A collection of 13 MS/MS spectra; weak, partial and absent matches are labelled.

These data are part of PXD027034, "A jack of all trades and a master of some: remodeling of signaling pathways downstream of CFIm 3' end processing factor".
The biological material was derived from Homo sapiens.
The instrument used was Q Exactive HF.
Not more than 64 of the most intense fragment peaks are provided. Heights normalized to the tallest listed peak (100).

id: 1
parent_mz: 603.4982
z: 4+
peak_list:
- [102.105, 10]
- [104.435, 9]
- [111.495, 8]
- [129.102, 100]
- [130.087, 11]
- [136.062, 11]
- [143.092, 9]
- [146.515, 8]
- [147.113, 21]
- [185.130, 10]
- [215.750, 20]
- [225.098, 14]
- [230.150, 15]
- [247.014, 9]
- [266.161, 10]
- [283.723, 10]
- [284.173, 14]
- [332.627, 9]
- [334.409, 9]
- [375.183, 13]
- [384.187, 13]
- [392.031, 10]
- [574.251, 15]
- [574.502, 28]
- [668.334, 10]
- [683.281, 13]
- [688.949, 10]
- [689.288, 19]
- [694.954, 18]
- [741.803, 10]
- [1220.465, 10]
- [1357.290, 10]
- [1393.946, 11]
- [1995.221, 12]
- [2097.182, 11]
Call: none found
Observed mass: 2409.964 Da

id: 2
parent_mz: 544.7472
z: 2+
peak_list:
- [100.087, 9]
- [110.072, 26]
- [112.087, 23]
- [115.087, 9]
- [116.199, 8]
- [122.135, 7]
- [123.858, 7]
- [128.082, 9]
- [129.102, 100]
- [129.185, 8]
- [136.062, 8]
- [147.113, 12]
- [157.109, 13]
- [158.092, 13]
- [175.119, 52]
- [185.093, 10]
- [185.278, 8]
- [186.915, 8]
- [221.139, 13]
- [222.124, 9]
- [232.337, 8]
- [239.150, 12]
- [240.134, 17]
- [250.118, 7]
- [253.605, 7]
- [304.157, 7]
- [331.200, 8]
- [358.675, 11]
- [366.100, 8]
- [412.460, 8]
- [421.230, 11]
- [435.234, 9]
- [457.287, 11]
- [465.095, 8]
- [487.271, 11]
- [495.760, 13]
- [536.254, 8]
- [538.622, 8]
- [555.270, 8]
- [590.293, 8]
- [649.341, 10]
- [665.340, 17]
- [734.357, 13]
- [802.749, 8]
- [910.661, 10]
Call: no confident match
Observed mass: 1087.480 Da

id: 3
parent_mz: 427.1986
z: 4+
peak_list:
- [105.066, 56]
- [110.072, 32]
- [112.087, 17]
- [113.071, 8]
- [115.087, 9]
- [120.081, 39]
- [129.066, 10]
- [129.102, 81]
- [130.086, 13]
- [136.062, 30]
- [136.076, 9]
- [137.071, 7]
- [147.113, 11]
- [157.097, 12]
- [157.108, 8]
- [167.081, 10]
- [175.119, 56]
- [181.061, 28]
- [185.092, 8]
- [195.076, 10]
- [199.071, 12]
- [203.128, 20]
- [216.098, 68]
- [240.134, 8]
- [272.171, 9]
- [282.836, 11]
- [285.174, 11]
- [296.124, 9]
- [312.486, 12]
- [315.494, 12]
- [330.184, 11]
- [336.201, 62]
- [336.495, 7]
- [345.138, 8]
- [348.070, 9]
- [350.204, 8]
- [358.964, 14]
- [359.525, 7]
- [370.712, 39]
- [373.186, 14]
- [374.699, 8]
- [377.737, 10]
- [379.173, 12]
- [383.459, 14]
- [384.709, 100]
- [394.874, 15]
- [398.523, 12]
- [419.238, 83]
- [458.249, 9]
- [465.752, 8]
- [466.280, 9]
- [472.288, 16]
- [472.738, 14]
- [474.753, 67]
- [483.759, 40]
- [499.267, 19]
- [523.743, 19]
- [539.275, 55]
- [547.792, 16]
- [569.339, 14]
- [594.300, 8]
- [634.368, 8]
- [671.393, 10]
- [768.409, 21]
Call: no confident match
Observed mass: 1704.765 Da

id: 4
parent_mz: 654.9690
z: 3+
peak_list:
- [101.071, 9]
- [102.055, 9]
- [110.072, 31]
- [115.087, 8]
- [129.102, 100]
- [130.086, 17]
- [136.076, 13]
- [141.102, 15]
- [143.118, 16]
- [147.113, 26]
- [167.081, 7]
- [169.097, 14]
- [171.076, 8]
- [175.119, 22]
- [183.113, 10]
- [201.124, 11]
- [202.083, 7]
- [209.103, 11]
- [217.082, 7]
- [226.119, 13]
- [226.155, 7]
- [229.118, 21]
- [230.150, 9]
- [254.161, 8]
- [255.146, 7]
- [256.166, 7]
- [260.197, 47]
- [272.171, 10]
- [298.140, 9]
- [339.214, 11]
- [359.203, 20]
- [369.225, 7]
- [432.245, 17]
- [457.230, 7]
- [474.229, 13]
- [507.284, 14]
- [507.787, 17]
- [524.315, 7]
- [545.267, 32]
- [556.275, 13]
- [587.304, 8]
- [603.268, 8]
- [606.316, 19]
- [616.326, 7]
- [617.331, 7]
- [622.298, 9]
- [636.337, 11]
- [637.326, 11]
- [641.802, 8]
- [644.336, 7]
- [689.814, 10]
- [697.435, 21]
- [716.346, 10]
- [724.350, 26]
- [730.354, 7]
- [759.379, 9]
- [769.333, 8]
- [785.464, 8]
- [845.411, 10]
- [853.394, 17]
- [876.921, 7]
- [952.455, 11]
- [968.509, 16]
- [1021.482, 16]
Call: LDTKEEKS(ph)VEYEGDLK
Posterior probability: 0.99
Chemical formula: C81H132N19O35P
Mass error: -1.0 ppm
Taxon: Homo sapiens
Observed mass: 1961.885 Da
Matched peaks:
147.11: y1
260.20: y2
432.25: y4
724.35: y6
853.39: y7
952.46: y8
229.12: b2
587.30: b5
716.35: b6
129.10: y1-H2O
130.09: y1-NH3
1021.48: y9-H3PO4
201.12: a2
102.06: immonium E
136.08: immonium Y

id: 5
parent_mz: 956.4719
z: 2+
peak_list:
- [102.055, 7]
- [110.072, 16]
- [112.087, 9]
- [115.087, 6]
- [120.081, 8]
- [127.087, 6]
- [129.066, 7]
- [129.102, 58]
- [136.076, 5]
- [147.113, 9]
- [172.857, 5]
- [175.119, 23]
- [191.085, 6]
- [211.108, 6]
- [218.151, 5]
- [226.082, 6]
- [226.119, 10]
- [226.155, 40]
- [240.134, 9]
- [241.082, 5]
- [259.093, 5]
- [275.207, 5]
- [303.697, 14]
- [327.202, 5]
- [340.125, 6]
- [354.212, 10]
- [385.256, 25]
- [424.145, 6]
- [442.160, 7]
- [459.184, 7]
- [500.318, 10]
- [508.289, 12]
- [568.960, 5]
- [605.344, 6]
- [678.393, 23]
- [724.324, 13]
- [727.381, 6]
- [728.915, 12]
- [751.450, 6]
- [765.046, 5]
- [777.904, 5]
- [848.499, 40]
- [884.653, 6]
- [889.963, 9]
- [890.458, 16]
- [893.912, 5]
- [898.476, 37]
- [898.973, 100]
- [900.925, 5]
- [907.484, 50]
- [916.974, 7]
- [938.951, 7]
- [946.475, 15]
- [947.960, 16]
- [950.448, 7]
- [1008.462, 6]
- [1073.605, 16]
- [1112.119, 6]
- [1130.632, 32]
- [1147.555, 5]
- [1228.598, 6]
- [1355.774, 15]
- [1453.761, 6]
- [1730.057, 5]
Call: QNDTPKGPQPPTVS(ph)PIR
Posterior probability: 0.80
Runners-up: QNDTPKGPQPPT(ph)VSPIR, 0.15
The doubt is over which residue is modified.
Taxon: Homo sapiens
Observed mass: 1910.929 Da
Matched peaks, taking the likeliest candidate:
175.12: y1
385.26: y3
946.48: y8
1228.60: y11
1453.76: y13
727.38: y13++
777.90: y14++
459.18: b4
751.45: y7-H3PO4
848.50: y8-H3PO4
1073.61: y10-H3PO4
1130.63: y11-H3PO4
1355.77: y13-H3PO4
678.39: y13-H3PO4++
728.92: y14-H3PO4++
226.08: b2-NH3
340.13: b3-H2O
442.16: b4-NH3
724.32: b7-NH3
907.48: precursor-H3PO4++
947.96: precursor-NH3++
327.20: int. TPK
508.29: int. PKGPQ
605.34: int. PKGPQP
112.09: immonium R-NH3

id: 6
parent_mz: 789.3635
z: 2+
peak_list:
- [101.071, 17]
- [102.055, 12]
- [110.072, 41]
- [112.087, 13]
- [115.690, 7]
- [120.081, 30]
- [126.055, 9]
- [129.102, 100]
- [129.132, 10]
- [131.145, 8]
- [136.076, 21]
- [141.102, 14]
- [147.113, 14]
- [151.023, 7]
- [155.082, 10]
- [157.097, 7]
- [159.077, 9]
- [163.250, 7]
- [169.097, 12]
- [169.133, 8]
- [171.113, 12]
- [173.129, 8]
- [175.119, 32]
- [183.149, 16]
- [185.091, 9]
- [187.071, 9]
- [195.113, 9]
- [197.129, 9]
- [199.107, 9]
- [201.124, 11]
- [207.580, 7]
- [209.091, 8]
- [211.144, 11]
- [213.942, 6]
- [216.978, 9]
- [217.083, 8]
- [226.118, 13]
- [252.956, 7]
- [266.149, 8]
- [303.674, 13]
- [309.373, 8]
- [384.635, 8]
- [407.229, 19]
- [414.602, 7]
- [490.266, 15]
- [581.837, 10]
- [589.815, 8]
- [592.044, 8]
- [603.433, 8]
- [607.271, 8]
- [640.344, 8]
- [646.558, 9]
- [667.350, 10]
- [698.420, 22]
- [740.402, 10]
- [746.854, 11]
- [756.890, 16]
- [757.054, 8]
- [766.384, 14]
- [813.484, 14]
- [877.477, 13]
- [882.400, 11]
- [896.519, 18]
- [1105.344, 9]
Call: not identified
Observed mass: 1576.712 Da

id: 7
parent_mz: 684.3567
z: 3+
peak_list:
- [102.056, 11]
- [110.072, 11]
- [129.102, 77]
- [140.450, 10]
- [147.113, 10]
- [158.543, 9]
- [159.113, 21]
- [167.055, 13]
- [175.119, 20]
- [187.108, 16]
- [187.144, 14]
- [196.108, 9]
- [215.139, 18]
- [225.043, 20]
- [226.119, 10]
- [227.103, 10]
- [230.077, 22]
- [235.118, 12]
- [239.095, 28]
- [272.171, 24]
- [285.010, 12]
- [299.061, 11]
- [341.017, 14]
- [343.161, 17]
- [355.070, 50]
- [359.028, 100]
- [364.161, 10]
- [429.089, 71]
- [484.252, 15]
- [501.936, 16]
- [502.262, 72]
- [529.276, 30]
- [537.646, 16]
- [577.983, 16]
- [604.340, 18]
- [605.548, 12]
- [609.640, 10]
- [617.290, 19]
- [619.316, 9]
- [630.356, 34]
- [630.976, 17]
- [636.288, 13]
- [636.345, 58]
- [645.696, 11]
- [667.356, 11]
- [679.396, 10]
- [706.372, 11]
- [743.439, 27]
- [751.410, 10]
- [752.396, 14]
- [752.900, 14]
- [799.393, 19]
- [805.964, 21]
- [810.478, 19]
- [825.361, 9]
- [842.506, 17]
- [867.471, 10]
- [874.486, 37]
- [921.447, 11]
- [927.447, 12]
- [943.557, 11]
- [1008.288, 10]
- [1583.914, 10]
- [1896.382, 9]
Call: no peptide assigned
Observed mass: 2050.048 Da

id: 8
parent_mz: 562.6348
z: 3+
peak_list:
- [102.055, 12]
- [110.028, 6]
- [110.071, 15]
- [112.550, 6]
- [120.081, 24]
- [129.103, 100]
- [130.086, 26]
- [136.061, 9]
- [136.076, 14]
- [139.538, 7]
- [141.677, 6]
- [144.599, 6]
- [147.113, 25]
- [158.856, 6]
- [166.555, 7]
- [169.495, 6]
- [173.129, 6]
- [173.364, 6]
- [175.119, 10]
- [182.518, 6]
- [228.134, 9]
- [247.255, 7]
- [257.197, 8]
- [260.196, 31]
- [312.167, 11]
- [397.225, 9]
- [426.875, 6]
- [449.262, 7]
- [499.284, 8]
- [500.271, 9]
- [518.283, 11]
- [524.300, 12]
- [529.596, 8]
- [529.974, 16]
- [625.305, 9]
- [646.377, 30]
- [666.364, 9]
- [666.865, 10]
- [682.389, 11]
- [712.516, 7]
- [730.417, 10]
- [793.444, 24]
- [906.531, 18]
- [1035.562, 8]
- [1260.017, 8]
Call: KKS(ph)NLELFKEELK
Posterior probability: 0.99
Chemical formula: C73H125N18O25P
Mass error: +1.5 ppm
Taxon: Homo sapiens
Observed mass: 1684.883 Da
Matched peaks:
147.11: y1
260.20: y2
518.28: y4
646.38: y5
793.44: y6
397.23: y6++
906.53: y7
1035.56: y8
257.20: b2
129.10: b2++
130.09: y1-NH3
500.27: y4-H2O
666.36: y11-H3PO4++
730.42: y12-H3PO4++
682.39: b6-H3PO4
529.97: precursor-H3PO4+++
228.13: int. NL
102.06: immonium E
120.08: immonium F
666.87: y11-H3PO4++ iso1

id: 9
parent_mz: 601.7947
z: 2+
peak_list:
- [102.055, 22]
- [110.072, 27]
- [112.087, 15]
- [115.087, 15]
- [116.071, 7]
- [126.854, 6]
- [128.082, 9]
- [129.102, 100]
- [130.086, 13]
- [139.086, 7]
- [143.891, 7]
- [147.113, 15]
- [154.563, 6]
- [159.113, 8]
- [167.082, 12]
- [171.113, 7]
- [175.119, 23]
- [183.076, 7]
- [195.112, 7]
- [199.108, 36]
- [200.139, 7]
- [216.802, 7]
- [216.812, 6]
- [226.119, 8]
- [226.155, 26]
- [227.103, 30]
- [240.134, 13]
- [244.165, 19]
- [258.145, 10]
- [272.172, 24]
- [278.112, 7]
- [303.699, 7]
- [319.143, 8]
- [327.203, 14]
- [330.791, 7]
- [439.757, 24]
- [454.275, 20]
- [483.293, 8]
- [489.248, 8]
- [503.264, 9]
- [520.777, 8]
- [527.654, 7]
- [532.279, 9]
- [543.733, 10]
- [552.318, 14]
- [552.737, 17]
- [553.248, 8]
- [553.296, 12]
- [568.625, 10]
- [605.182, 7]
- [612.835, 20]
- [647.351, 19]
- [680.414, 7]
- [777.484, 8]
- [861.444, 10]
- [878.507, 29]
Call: PEPTKS(ph)APAPK
Posterior probability: 0.98
Chemical formula: C50H84N13O19P
Mass error: +0.4 ppm
Taxon: Homo sapiens
Observed mass: 1201.575 Da
Matched peaks:
147.11: y1
244.17: y2
483.29: y5
227.10: b2
553.30: b5
129.10: y1-H2O
130.09: y1-NH3
226.16: y2-H2O
552.32: y6-H3PO4
680.41: y7-H3PO4
878.51: y9-H3PO4
439.76: y9-H3PO4++
861.44: b9-H3PO4
199.11: a2
240.13: int. APA
327.20: int. PTK
102.06: immonium E

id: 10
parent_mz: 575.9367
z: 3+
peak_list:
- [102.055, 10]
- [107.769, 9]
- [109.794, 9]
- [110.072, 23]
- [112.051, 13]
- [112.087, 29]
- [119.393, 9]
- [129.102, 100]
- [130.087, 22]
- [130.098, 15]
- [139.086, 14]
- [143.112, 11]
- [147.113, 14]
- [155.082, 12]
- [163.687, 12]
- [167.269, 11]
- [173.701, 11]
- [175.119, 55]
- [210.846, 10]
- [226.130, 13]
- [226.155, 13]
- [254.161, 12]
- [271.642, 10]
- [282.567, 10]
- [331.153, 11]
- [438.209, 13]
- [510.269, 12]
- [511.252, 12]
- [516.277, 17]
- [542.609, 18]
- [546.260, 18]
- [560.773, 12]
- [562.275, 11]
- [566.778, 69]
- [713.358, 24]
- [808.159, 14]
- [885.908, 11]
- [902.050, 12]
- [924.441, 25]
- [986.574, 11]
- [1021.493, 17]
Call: none found
Observed mass: 1724.788 Da

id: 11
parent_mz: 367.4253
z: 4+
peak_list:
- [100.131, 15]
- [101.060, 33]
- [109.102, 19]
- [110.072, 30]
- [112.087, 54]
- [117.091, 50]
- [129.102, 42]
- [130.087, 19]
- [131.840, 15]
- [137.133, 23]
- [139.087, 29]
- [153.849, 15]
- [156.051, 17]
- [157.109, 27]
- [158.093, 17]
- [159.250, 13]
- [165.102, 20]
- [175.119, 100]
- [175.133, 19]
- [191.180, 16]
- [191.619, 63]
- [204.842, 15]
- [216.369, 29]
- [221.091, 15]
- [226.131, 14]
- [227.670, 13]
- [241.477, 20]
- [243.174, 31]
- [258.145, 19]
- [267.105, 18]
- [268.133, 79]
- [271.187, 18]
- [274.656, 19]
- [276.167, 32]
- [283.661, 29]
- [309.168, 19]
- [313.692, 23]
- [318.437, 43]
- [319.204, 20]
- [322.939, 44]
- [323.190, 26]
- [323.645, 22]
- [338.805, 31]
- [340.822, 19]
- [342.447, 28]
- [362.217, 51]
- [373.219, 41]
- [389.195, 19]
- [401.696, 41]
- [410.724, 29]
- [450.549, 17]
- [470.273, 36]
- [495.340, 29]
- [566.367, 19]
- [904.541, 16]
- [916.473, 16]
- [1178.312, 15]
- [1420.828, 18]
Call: not identified
Observed mass: 1465.672 Da

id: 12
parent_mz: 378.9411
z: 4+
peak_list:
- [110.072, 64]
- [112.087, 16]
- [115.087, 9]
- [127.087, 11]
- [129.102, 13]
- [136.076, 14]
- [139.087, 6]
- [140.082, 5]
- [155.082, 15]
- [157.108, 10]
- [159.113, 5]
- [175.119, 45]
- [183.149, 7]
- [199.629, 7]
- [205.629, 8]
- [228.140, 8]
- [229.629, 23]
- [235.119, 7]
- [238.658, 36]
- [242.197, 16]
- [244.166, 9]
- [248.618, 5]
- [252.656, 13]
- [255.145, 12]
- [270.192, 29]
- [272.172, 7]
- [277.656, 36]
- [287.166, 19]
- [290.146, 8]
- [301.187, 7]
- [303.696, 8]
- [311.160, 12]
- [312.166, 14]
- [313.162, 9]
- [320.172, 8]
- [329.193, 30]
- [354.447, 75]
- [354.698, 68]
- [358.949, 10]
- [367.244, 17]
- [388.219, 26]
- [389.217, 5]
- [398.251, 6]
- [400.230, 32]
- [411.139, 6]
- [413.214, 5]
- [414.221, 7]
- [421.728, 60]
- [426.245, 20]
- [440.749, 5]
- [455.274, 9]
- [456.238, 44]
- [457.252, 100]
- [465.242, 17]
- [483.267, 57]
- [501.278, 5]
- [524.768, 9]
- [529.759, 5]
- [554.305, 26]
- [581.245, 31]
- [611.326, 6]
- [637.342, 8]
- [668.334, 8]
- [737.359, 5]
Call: no peptide assigned
Observed mass: 1511.735 Da

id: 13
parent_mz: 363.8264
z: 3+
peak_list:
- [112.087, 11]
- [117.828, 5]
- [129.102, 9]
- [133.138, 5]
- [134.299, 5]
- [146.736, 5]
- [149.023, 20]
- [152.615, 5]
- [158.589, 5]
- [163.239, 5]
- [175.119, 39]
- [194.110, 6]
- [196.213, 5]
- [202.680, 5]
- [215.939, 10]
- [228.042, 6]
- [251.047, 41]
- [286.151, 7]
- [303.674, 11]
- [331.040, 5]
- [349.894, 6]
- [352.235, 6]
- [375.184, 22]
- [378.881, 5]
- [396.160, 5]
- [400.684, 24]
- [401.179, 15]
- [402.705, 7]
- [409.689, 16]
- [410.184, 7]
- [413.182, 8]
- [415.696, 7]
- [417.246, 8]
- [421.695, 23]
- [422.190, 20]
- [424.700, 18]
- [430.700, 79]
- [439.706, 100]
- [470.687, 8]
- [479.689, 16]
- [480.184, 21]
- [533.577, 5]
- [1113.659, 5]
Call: none found
Observed mass: 1088.457 Da